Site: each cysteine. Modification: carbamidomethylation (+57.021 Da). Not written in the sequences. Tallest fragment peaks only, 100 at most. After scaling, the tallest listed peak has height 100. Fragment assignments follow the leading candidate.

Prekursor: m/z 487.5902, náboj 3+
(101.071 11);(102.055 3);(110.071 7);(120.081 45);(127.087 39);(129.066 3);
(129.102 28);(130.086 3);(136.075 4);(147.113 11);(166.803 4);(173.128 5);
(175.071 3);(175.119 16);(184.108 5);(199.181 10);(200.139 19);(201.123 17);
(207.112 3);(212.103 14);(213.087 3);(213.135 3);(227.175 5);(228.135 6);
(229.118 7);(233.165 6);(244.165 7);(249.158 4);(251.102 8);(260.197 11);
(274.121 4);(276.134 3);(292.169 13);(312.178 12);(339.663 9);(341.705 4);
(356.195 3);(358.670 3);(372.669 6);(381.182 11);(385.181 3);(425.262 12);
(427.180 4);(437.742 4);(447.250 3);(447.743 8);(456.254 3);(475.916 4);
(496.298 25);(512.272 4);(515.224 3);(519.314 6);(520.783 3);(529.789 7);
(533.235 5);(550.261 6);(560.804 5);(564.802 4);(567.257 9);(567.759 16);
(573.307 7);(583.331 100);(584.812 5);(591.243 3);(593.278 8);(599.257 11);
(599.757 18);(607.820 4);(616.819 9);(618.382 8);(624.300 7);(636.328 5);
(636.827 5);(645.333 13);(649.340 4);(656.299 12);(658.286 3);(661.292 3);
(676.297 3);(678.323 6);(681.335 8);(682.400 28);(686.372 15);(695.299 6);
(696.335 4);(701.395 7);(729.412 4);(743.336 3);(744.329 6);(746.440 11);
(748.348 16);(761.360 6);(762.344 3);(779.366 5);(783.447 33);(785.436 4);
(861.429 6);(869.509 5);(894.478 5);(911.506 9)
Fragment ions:
175.119	y1+
312.178	y2+
425.262	y3+
213.135	y3++
496.298	y4+
583.331	y5+
292.169	y5++
682.400	y6+
341.705	y6++
783.447	y7+
911.506	y8+
456.254	y8++
529.789	y9++
573.307	y10++
616.819	y11++
645.333	y12++
550.261	b5+
678.323	b6+
339.663	b6++
779.366	b7+
894.478	y8-NH3+
447.250	y8-H2O++
447.743	y8-NH3++
520.783	y9-H2O++
607.820	y11-H2O++
636.328	y12-H2O++
636.827	y12-NH3++
212.103	b2-NH3+
385.181	b4-H2O+
533.235	b5-NH3+
661.292	b6-NH3+
761.360	b7-H2O+
762.344	b7-NH3+
381.182	b7-H2O++
173.128	internal TV-CO
175.071	internal SS
201.123	internal TV
276.134	internal FQ
101.071	imm Q
110.071	imm H
120.081	imm F
Proposed sequence: [+43.0058]-KGSSFQTVSALHR
Assignment confidence: confident, 99%
Calculated mass: 1459.7532 Da | Precursor error: -3.0 ppm | Bonds covered: 12 of 12 | Precursor neutral mass: 1459.749 Da | Residues the ladder does not order: none

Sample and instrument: Source species: Homo sapiens. Sample details: clinical group: histologically normal; time: adult; material: liver; extract: SDS-PAGE gel protein fractionation; method: gel fractionation, LTQ Orbitrap Velos; fraction: 26. Peptides were produced with trypsin as the protease. How were the ions fragmented? By HCD.